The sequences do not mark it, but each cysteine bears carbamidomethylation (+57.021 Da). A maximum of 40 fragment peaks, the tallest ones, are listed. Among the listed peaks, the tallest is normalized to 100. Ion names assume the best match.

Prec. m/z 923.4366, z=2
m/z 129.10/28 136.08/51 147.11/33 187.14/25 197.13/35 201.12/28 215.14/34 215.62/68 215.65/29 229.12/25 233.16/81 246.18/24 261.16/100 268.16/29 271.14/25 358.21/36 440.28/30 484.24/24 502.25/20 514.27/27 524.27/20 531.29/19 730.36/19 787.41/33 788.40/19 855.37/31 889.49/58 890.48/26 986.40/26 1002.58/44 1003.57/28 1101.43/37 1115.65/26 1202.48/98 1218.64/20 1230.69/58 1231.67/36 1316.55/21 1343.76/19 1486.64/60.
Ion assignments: y1 +K (147.11), y4 +EFT (524.27), y7 +SED (855.37), y8 +M (986.40), y9 +D (1101.43), y10 +T (1202.48), y13 +GNI (1486.64), b2 +LF (261.16), b5 +VGN (531.29), y1-H2O (129.10), b5-NH3 (514.27), a2 (233.16), internal-VGN (271.14)
Assignment: LFVGNITDMSEDEFTK, 0.99
Modifications: none; Chemical formula: C81H124N18O29S; Bond coverage: 9 of 15; Precursor neutral mass: 1844.859 Da; Order not fixed by the main ion series: L1-F2, G4-N5, S10-D12, E13-T15

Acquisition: The sample was digested using trypsin. MS/MS on Q Exactive HF-X, fragmentation by HCD.